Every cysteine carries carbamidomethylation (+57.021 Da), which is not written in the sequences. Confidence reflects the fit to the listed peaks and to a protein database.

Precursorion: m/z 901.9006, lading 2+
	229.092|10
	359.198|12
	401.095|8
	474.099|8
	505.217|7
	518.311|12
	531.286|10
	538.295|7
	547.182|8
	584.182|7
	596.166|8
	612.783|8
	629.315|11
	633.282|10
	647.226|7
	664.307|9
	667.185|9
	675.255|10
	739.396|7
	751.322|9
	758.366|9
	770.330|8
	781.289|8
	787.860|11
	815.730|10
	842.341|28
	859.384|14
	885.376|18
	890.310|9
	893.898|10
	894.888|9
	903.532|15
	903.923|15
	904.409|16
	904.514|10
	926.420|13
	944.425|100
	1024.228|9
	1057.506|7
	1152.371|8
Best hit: NNTGCQALPSQDEGPSK (prob. 0.70)
Peak assignments:
	229.092|10 b2
	359.198|12 ?
	401.095|8 ?
	474.099|8 ?
	505.217|7 ?
	518.311|12 ?
	531.286|10 ?
	538.295|7 ?
	547.182|8 ?
	584.182|7 ?
	596.166|8 ?
	612.783|8 ?
	629.315|11 ?
	633.282|10 ?
	647.226|7 ?
	664.307|9 ?
	667.185|9 ?
	675.255|10 b6
	739.396|7 ?
	751.322|9 ?
	758.366|9 ?
	770.330|8 ?
	781.289|8 ?
	787.860|11 y15++
	815.730|10 ?
	842.341|28 b8-NH3
	859.384|14 b8
	885.376|18 ?
	890.310|9 ?
	893.898|10 ?
	894.888|9 ?
	903.532|15 ?
	903.923|15 ?
	904.409|16 ?
	904.514|10 ?
	926.420|13 y9-H2O
	944.425|100 y9
	1024.228|9 ?
	1057.506|7 y10
	1152.371|8 ?

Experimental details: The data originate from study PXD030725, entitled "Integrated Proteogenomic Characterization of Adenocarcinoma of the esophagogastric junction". Source organism: Homo sapiens. Recorded for this sample: material: esophagogastric junction tissue. Digest: trypsin. The mass spectrometer used for acquisition was autoflex.